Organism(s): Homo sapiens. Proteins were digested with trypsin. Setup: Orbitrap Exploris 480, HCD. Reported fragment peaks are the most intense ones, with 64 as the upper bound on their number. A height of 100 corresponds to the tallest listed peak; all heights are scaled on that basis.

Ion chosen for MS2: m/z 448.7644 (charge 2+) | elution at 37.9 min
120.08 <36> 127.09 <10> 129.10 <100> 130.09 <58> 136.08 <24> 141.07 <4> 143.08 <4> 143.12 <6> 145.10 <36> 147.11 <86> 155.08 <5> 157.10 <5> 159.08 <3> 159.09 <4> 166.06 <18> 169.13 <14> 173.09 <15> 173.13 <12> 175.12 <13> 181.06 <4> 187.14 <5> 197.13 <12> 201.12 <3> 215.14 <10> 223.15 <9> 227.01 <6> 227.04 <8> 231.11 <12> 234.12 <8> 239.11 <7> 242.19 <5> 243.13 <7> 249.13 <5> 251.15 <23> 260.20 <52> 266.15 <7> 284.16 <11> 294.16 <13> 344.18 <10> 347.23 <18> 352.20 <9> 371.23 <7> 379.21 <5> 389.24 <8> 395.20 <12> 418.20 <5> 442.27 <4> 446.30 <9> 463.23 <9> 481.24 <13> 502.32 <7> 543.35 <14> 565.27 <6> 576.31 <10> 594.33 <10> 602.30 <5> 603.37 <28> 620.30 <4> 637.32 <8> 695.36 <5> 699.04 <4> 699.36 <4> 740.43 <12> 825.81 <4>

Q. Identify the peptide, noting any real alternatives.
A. [Carbamyl]-IHTLELK
Reliability: highly likely

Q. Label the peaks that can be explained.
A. 129.10: a1, 147.11: y1, 130.09: y1-17, 260.20: y2, 603.37: y5, 294.16: b2, 481.24: internal HTLE, 740.43: y6, 395.20: b3, 197.13: internal TL-18, 215.14: internal TL, 344.18: internal TLE, 352.20: internal HTL, 637.32: b5, 389.24: y3, 239.11: internal HT, 502.32: y4, 371.23: y3-18, 243.13: internal LE, 242.19: y2-18, 187.14: internal TL-28, 157.10: b1

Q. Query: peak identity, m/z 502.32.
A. At m/z 502.32: y4, corresponding to the last 4 residues (LELK), charge 1+.